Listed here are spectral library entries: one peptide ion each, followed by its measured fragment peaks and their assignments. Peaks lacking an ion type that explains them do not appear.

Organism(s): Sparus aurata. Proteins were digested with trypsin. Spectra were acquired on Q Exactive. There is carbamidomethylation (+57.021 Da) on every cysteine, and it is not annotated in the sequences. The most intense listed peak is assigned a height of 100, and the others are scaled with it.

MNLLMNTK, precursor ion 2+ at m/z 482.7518
[74.0603, 7%] (Imm-T)
[84.0809, 16%] (Imm-K-17)
[86.0965, 100%] (Imm-L/I)
[104.0526, 83%] (Imm-M)
[129.1016, 17%] (y1-18)
[130.0855, 16%] (y1-17)
[147.1118, 22%] (y1)
[199.1792, 14%] (int(LL-28))
[227.1740, 6%] (int(LL))
[229.0626, 10%] (b2-17)
[246.0891, 35%] (b2)
[248.1588, 11%] (y2)
[359.1721, 7%] (b3)
[362.2009, 12%] (y3)
[493.2407, 22%] (y4)
[606.3239, 14%] (y5)
[719.4069, 10%] (y6)
[833.4493, 7%] (y7)
How sure: 99%

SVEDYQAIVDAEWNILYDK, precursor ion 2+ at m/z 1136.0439
[159.1119, 56%] (a2)
[187.1066, 46%] (b2)
[245.0752, 22%] (int(ED))
[251.1009, 13%] (int(DY-28))
[262.1381, 32%] (y2)
[279.0959, 11%] (int(DY))
[292.1273, 32%] (int(YQ))
[316.1481, 13%] (b3)
[363.1635, 16%] (int(YQA))
[407.1534, 19%] (int(DYQ))
[413.1640, 20%] (b4-18)
[425.2001, 48%] (y3)
[431.1747, 41%] (b4)
[478.1905, 19%] (int(DYQA))
[538.2841, 64%] (y4)
[566.2421, 19%] (a5)
[576.2265, 19%] (b5-18)
[594.2374, 18%] (b5)
[651.3673, 23%] (y5)
[704.2838, 12%] (b6-18)
[765.4088, 32%] (y6)
[775.3206, 31%] (b7-18)
[793.3314, 42%] (b7)
[951.4869, 31%] (y7)
[1080.5294, 20%] (y8)
[1151.5663, 32%] (y9)
[1266.5928, 70%] (y10)
[1365.6609, 100%] (y11)
[1478.7439, 54%] (y12)
[1549.7810, 56%] (y13)
[1660.8153, 13%] (y14-17)
[1677.8383, 14%] (y14)
[1678.8411, 16%] (y14 iso1)
How sure: 99%

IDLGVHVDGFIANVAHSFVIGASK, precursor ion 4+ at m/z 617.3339
[201.1221, 100%] (a2)
[209.1382, 26%] (int(VH-28))
[229.1168, 78%] (b2)
[234.1435, 58%] (y2)
[237.1327, 23%] (int(VH))
[286.1378, 31%] (int(DLG))
[294.1539, 26%] (int(GVH))
[362.2001, 39%] (y4)
[473.2544, 45%] (y9^2)
[475.2856, 47%] (y5)
[650.8477, 35%] (y13^2)
[657.0112, 32%] (y19^3)
[657.3452, 46%] (y19^3 iso1)
[808.4531, 81%] (y8)
[866.9474, 30%] (y17^2)
[916.4820, 33%] (y18^2)
[945.5091, 51%] (y9)
[1016.5442, 52%] (y10)
[1053.5264, 40%] (b10)
How sure: 99%

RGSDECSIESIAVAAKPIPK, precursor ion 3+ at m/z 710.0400
[147.1121, 59%] (y1)
[244.1645, 100%] (y2)
[454.3004, 45%] (y4)
[724.4677, 78%] (y7)
[792.2907, 71%] (b7)
[823.5358, 58%] (y8)
[894.5715, 79%] (y9)
[905.3732, 46%] (b8)
[1034.4150, 38%] (b9)
[1103.4385, 68%] (b10-18)
[1121.4478, 64%] (b10)
How sure: 99%

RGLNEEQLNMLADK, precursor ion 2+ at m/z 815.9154
[129.1018, 86%] (y1-18)
[130.0858, 47%] (y1-17)
[147.1122, 100%] (y1)
[228.1334, 30%] (int(LN))
[244.1280, 18%] (y2-18)
[262.1384, 83%] (y2)
[333.1751, 84%] (y3)
[414.2018, 17%] (b7^2)
[446.2590, 37%] (y4)
[527.7651, 49%] (b9^2)
[577.3011, 22%] (y5)
[593.2850, 40%] (b10^2)
[691.3412, 20%] (y6)
[699.3361, 25%] (b6)
[806.9061, 17%] (parent-18^2)
[807.4022, 44%] (parent-17^2)
[827.3975, 59%] (b7)
[940.4789, 51%] (b8)
[1054.5200, 78%] (b9)
[1157.5730, 29%] (a10)
[1185.5635, 79%] (b10)
[1270.6494, 49%] (a11)
[1298.6425, 38%] (b11)
[1341.6855, 23%] (a12)
[1369.6835, 32%] (b12)
[1484.7096, 43%] (b13)
How sure: 99%